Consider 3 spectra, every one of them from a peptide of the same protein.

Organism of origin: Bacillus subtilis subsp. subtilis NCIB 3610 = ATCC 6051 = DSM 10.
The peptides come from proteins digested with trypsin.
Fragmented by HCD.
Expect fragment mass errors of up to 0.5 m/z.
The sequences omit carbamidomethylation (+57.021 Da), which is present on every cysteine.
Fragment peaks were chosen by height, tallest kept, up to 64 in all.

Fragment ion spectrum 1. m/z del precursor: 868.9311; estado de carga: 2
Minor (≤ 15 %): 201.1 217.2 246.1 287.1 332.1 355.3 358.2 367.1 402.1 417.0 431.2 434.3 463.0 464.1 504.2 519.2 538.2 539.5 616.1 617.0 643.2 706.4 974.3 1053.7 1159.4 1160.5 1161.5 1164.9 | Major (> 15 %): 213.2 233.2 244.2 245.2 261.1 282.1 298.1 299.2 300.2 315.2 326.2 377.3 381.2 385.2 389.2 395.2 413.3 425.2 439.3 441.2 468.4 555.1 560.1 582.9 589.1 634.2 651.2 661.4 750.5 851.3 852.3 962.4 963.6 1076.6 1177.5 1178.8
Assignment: DPSIFTNPDVFDITR
Certainty: very high, 99%
Lower-ranked matches: none
Interpreted peaks: 389.2 (y3 +ITR) | 504.2 (y4 +D) | 750.5 (y6 +VF) | 962.4 (y8 +PD) | 1076.6 (y9 +N) | 1177.5 (y10 +T) | 213.2 (b2 +DP) | 300.2 (b3 +S) | 413.3 (b4 +I) | 661.4 (b6 +FT) | 282.1 (b3-H2O) | 395.2 (b4-H2O) | 385.2 (a4)

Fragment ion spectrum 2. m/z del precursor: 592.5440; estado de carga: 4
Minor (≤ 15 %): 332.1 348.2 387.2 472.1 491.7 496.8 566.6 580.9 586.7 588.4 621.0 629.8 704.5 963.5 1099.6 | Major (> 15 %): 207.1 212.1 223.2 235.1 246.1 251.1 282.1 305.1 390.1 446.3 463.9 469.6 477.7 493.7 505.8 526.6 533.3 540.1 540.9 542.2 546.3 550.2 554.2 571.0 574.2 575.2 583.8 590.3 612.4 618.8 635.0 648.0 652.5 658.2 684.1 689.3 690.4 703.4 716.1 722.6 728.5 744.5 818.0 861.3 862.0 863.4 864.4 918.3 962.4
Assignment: SPNPHLSFGHGHHVCLGSSLAR
Certainty: very high, 99%
Lower-ranked matches: none
Interpreted peaks: 246.1 (y2 +AR) | 446.3 (y4 +SL) | 533.3 (y5 +S) | 590.3 (y6 +G) | 703.4 (y7 +L) | 863.4 (y8 +C) | 962.4 (y9 +V) | 1099.6 (y10 +H) | 618.8 (y11++ +H) | 716.1 (y13++ +HG) | 744.5 (y14++ +G) | 818.0 (y15++ +F) | 861.3 (y16++ +S) | 658.2 (y18+++ +HL) | 690.4 (y19+++ +P) | 566.6 (b11++) | 635.0 (b12++ +H) | 282.1 (b3-NH3) | 612.4 (y17+++ or b17+++) | 918.3 (y17++ or b17++) | 704.5 (y7 isotope) | 864.4 (y8 isotope) | 963.5 (y9 isotope)

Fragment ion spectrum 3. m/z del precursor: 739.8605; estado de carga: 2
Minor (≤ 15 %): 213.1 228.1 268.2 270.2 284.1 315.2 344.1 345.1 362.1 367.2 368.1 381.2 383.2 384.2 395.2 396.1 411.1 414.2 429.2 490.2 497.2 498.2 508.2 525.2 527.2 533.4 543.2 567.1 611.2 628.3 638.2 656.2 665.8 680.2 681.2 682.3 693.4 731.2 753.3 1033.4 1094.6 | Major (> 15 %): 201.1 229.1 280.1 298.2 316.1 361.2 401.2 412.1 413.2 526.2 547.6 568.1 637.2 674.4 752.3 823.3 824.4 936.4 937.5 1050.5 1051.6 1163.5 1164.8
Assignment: MPSLNLADFEWR
Certainty: very high, 99%
Lower-ranked matches: none
Interpreted peaks: 361.2 (y2 +WR) | 490.2 (y3 +E) | 637.2 (y4 +F) | 752.3 (y5 +D) | 823.3 (y6 +A) | 936.4 (y7 +L) | 1050.5 (y8 +N) | 1163.5 (y9 +L) | 674.4 (y11++ +PS) | 229.1 (b2 +MP) | 316.1 (b3 +S) | 429.2 (b4 +L) | 543.2 (b5 +N) | 656.2 (b6 +L) | 344.1 (y2-NH3) | 1033.4 (y8-NH3) | 411.1 (b4-H2O) | 525.2 (b5-H2O) | 526.2 (b5-NH3) | 201.1 (a2) | 401.2 (a4) | 628.3 (a6) | 412.1 (y6++ or b4-NH3) | 362.1 (y2 isotope) | 527.2 (b5-NH3 isotope) | 638.2 (y4 isotope) | 753.3 (y5 isotope) | 824.4 (y6 isotope) | 937.5 (y7 isotope) | 1051.6 (y8 isotope)

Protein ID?
Biotin biosynthesis cytochrome P450 (bioI, P53554).

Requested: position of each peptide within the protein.
DPSIFTNPDVFDITR (316-330), SPNPHLSFGHGHHVCLGSSLAR (331-352), MPSLNLADFEWR (366-377).

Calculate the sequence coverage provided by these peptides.
Residues covered: 49; residues in the protein: 395; coverage: 12%.